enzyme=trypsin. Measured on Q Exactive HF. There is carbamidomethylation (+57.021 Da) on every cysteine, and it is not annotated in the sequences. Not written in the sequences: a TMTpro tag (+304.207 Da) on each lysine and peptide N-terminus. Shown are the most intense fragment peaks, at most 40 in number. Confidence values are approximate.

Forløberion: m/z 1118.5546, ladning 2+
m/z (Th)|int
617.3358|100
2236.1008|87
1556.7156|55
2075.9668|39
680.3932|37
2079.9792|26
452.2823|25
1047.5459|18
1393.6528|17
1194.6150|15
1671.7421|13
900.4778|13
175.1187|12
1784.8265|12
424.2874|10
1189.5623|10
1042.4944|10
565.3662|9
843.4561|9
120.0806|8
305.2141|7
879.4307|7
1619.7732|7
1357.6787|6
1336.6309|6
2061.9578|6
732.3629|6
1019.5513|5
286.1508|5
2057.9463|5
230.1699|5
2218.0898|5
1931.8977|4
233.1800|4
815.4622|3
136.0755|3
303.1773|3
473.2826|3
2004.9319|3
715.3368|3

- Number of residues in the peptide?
  Residue count: 16.

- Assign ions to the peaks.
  {"y1+": 175.1187, "y2+": 303.1773, "y4+": 473.2826, "y6+": 617.3358, "y7+": 732.3629, "y8+": 879.4307, "y9+": 1042.4944, "y10+": 1189.5623, "y11+": 1336.6309, "y12+": 1393.6528, "y13+": 1556.7156, "y14+": 1671.7421, "y15+": 1784.8265, "b1+": 452.2823, "b2+": 565.3662, "b3+": 680.3932, "b4+": 843.4561, "b5+": 900.4778, "b6+": 1047.5459, "b7+": 1194.6150, "b8+": 1357.6787, "b10+": 1619.7732, "y2-NH3+": 286.1508, "y7-NH3+": 715.3368, "a1+": 424.2874, "a4+": 815.4622, "a6+": 1019.5513, "p+": 2236.1008, "imm. F": 120.0806, "imm. Y": 136.0755, "tag ion": 305.2141}

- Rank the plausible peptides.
  * FLDYGFFYFDGSAVQR (99%)